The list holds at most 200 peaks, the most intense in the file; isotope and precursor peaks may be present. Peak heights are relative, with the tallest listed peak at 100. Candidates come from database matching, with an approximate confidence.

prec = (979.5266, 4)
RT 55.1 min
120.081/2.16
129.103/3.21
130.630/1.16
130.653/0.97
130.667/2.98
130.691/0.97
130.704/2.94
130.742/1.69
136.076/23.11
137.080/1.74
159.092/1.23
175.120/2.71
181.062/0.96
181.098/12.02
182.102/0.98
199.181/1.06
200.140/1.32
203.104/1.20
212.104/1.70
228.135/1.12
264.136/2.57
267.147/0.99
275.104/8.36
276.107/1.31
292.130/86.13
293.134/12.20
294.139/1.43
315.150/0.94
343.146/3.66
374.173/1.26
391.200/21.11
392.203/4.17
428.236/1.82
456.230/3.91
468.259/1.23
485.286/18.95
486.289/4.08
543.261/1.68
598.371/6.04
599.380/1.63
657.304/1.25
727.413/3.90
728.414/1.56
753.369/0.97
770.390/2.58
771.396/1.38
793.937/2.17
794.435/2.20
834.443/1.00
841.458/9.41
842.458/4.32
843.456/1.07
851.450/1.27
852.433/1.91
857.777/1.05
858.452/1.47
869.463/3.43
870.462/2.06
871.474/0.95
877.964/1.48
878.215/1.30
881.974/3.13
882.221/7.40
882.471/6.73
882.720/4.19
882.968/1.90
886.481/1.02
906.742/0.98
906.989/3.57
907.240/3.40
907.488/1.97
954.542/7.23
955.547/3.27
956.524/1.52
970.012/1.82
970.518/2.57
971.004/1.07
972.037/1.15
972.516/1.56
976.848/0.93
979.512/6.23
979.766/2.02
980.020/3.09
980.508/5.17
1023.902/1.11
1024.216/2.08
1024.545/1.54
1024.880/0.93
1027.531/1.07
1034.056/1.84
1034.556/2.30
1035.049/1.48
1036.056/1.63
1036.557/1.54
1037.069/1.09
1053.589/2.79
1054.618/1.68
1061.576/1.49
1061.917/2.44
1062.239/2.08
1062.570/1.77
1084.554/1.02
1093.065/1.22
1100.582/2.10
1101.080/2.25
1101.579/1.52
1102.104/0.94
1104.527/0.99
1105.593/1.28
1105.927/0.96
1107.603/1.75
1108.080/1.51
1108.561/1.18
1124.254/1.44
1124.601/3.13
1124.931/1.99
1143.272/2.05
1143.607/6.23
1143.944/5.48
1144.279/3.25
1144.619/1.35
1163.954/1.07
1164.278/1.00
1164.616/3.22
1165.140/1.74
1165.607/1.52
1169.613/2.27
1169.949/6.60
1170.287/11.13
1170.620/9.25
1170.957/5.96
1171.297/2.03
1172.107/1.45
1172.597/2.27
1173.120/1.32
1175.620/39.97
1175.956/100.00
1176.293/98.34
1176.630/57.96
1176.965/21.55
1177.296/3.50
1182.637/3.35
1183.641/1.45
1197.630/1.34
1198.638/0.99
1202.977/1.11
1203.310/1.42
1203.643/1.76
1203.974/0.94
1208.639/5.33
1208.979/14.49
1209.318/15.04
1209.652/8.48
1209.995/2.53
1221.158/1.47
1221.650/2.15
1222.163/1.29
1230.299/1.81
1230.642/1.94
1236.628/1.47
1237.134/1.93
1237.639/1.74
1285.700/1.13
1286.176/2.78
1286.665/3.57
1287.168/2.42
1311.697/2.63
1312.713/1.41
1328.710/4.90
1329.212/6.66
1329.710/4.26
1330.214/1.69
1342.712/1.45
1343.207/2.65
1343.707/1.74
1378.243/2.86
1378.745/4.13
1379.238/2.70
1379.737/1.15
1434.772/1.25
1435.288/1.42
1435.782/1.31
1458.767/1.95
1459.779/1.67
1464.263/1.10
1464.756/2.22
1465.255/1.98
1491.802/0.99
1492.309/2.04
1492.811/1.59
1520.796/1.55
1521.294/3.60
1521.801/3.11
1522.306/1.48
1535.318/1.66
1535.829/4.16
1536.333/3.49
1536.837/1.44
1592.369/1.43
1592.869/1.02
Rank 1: YQVPGGMLSNLVSQLKEQGALDKFEEVLNEIPNVR
How sure: 90%
Modifications: none; Theoretical neutral mass: 3914.0248 Da; Mass error: +13.4 ppm; Matched intensity: 75%; Bonds covered: 25 of 34; Protein's organism: Methanococcus maripaludis; Order not fixed by the main ion series: Y1-Q2, G6-M7, S13-Q14, Q18-L21, E26-V27, P32-V34
Assignments: immonium F = 120.081 | immonium Y = 136.076 | immonium Y iso1 = 137.080 | y1 = 175.120 | QV-CO internal = 200.140 | PN internal = 212.104 | QV internal = 228.135 | a2 = 264.136 | b2-NH3 = 275.104 | b2-NH3 iso1 = 276.107 | b2 = 292.130 | b2 iso1 = 293.134 | b2 iso2 = 294.139 | PGGM internal = 343.146 | b3-NH3 = 374.173 | b3 = 391.200 | b3 iso1 = 392.203 | PGGML internal = 456.230 | y4-NH3 = 468.259 | y4 = 485.286 | y4 iso1 = 486.289 | PGGMLS internal = 543.261 | y5 = 598.371 | y6 = 727.413 | y6 iso1 = 728.414 | y13++ = 793.937 | y13++ iso1 = 794.435 | y7 = 841.458 | y7 iso1 = 842.458 | y7 iso2 = 843.456 | y14++ = 851.450 | y32++++ = 881.974 | y32++++ iso1 = 882.221 | y32++++ iso2 = 882.471 | y32++++ iso3 = 882.720 | y33++++ = 906.742 | y33++++ iso1 = 906.989 | y33++++ iso2 = 907.240 | y33++++ iso3 = 907.488 | y8 = 954.542 | y8 iso1 = 955.547 | parent++++ = 979.512 | parent++++ iso1 = 979.766 | parent++++ iso2 = 980.020 | y18-NH3++ = 1027.531 | y18++ = 1036.056 | y18++ iso1 = 1036.557 | y28+++ = 1061.576 | y28+++ iso1 = 1061.917 | y19++ = 1100.582 | y19++ iso1 = 1101.080 | y19++ iso2 = 1101.579 | b21++ = 1107.603 | y30+++ = 1124.254 | y31+++ = 1143.272 | y31+++ iso1 = 1143.607 | y31+++ iso2 = 1143.944 | y31+++ iso3 = 1144.279 | y20++ = 1164.616 | y32+++ = 1175.620 | y32+++ iso1 = 1175.956 | y32+++ iso2 = 1176.293 | y32+++ iso3 = 1176.630 | y10 = 1182.637 | y10 iso1 = 1183.641 | y33+++ = 1208.639 | y33+++ iso1 = 1208.979 | y33+++ iso2 = 1209.318 | y33+++ iso3 = 1209.652 | y21++ = 1221.158 | y21++ iso1 = 1221.650 | y11 = 1311.697 | y23++ = 1328.710 | y23++ iso1 = 1329.212 | y23++ iso2 = 1329.710 | y23++ iso3 = 1330.214 | y24++ = 1378.243 | y24++ iso1 = 1378.745 | y24++ iso2 = 1379.238 | y24++ iso3 = 1379.737 | y25++ = 1434.772 | y12 = 1458.767 | y12 iso1 = 1459.779 | y26++ = 1491.802 | y26++ iso1 = 1492.309 | y26++ iso2 = 1492.811 | y27++ = 1535.318 | y27++ iso1 = 1535.829 | y27++ iso2 = 1536.333 | y27++ iso3 = 1536.837

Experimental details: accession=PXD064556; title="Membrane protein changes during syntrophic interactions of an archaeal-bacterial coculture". Species in the dataset: Nitratidesulfovibrio vulgaris str. Hildenborough and Methanococcus maripaludis S2. Sample details: material: whole cells; medium: CCMA medium, anaerobic, 37 °C; time: stationary phase. Cleaved with trypsin. The instrument was Orbitrap Exploris 480, and the fragmentation method was HCD.